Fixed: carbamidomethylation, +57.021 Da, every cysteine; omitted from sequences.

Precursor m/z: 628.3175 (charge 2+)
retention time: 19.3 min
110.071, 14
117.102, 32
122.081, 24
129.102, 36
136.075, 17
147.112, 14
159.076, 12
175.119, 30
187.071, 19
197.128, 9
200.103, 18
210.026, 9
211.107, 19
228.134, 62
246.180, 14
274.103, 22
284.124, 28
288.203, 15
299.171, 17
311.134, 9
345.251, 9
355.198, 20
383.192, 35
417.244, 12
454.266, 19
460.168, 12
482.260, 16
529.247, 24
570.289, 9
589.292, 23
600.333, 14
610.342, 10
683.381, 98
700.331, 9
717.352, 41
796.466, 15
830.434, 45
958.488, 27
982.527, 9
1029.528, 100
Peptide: DASGEIPVSQPR
Reliability: 90%
Next best: none in contention
Mods: none
Elemental formula: C52H86N16O20
Calculated monoisotopic mass: 1254.6204 Da
Intensity explained: 22%
Bonds covered: 5 of 11
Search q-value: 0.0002
Order not shown by the fragments: D1-A2, G4-E5, P7-P11
Peak identities: [(159.076, "a2"), (175.119, "y1"), (187.071, "b2"), (274.103, "b3"), (460.168, "b5"), (683.381, "y6"), (796.466, "y7"), (982.527, "y9")]

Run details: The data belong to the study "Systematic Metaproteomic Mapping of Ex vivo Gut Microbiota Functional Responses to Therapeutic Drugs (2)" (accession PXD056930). Recorded for this sample: organism: human gut metagenome; material: feces (ex vivo cultured gut microbiota). Enzyme used for proteolysis: trypsin. Measured on Orbitrap Exploris 480 (HCD).